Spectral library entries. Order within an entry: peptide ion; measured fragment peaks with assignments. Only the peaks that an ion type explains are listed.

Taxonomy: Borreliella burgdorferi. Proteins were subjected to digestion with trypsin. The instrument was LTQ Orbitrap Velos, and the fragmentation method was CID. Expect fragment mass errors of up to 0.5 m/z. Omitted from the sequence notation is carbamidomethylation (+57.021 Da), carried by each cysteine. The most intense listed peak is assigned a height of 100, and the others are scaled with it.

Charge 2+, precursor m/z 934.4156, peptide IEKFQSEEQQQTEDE
  493.09=22.9 <y4>
  518.29=16.0 <b4>
  621.30=23.7 <y5>
  646.43=47.4 <b5>
  731.30=21.6 <y6-H2O>
  749.35=34.6 <y6>
  803.58=86.9 <b13²⁺>
  813.40=16.9 <y13²⁺>
  862.46=65.2 <b7>
  863.44=15.9 <b7 iso1>
  877.30=44.4 <y7>
  878.23=21.1 <y7 iso1>
  925.63=100.0 <precursor-H2O²⁺>
  991.55=39.9 <b8>
  1006.44=34.9 <y8>
  1119.59=54.0 <b9>
  1120.55=25.5 <b9 iso1>
  1222.50=69.3 <y10>
  1223.52=24.5 <y10 iso1>
  1247.65=52.5 <b10>
  1248.63=25.4 <b10 iso1>
  1350.61=16.9 <y11>
  1375.67=74.9 <b11>
  1376.67=36.6 <b11 iso1>
  1476.65=44.1 <b12>
  1477.69=29.7 <b12 iso1>
  1497.58=40.4 <y12>
  1498.65=19.5 <y12 iso1>
  1605.77=15.7 <b13>
Probability correct: 99%

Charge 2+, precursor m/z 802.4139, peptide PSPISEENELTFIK
  407.32=1.8 <y3>
  508.24=3.8 <y4>
  621.37=2.0 <y5>
  710.62=100.0 <y12²⁺>
  740.38=1.5 <b7>
  754.14=6.6 <y13²⁺>
  793.32=7.7 <precursor-H2O²⁺>
  864.45=4.2 <y7>
  865.62=1.9 <y7 iso1>
  993.47=5.2 <y8>
  994.54=2.1 <y8 iso1>
  1122.54=4.8 <y9>
  1123.55=2.2 <y9 iso1>
  1179.57=1.3 <b11-H2O>
  1209.57=23.4 <y10>
  1210.65=10.6 <y10 iso1>
  1344.64=1.3 <b12>
  1419.77=5.3 <y12>
  1420.74=3.6 <y12 iso1>
  1457.75=1.5 <b13>
  1458.72=1.1 <b13 iso1>
Probability correct: 99%

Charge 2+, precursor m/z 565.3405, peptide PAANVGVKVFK
  453.35=25.6 <b5>
  481.45=47.8 <y9²⁺>
  521.41=49.0 <y4>
  556.34=100.0 <precursor-H2O²⁺>
  677.40=96.9 <y6>
  678.48=20.9 <y6 iso1>
  776.50=22.6 <y7>
  836.48=21.0 <b9>
  890.47=30.4 <y8>
  961.58=36.5 <y9>
  983.55=22.7 <b10>
Probability correct: 99%